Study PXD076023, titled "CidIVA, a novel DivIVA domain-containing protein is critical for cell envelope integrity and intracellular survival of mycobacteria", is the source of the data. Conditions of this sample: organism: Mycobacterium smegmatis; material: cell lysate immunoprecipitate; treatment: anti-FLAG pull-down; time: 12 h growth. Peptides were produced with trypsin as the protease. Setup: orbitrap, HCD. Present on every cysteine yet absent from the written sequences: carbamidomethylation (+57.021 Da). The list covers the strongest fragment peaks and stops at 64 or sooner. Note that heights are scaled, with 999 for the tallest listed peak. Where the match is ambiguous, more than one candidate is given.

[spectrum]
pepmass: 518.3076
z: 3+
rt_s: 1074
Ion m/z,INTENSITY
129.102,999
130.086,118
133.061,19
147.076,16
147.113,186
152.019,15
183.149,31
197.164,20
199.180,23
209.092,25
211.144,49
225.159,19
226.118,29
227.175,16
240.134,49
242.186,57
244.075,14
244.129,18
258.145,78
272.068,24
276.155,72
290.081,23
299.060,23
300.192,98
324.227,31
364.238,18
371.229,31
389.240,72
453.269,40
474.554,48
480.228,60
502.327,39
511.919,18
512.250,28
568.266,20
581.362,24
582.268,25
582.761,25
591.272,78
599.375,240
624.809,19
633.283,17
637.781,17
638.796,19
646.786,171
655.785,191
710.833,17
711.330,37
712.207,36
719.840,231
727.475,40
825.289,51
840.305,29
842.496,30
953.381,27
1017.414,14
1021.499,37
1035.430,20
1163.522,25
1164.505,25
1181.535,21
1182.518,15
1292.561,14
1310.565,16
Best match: KDLVDSAPKPLLEK - 0.90
Modifications: none | Monoisotopic mass: 1551.8872 Da | Precursor mass error: +8.9 ppm | Matched intensity: 54% | Backbone bonds with an ion: 7 of 13 | Cleavage: one end was not made by the enzyme
Annotation: y1 (147.113); y2 (276.155); y3 (389.240); y4 (502.327); y5 (599.375); y5^2 (300.192); y6 (727.475); y6^2 (364.238); b2 (244.129); y1-18 (129.102); y1-17 (130.086); y2-18 (258.145); y3-18 (371.229); y5-18 (581.362); b2-18 (226.118); internal PLL (324.227); internal PLLE (453.269)